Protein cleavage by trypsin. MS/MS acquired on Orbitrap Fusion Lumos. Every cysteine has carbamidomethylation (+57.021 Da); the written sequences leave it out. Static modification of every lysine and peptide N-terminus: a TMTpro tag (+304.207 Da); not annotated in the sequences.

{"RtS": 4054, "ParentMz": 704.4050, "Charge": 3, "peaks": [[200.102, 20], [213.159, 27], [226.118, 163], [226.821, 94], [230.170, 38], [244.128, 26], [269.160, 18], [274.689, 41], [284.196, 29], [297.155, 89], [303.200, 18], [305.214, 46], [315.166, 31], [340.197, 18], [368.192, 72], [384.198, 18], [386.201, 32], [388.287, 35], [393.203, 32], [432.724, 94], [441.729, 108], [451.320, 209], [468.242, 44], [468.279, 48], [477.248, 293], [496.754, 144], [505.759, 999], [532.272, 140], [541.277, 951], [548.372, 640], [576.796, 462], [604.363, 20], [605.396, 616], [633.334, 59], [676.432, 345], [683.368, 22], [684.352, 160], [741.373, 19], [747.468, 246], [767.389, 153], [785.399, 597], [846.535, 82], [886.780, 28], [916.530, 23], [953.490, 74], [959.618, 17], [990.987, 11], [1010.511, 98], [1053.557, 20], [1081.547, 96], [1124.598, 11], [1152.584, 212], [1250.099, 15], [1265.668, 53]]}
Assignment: YTDTPAGAALVAAGPK, near certain
Error: +0.6 ppm
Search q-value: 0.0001
Precursor neutral mass: 2110.193 Da
Peak labels: {"int. AGA": 200.102, "int. LV": 213.159, "int. PAG": 226.118, "y2^2+": 274.689, "int. ALV": 284.196, "int. PAGA": 297.155, "y3^2+": 303.200, "cleaved tag": 305.214, "int. PAGAA": 368.192, "y1": 451.320, "b1": 468.279, "y2": 548.372, "y3": 605.396, "y4": 676.432, "b3": 684.352, "y5": 747.468, "b4-H2O": 767.389, "b4": 785.399, "y6": 846.535, "b6": 953.490, "y7": 959.618, "b7": 1010.511, "a8": 1053.557, "b8": 1081.547, "b9": 1152.584, "b10": 1265.668}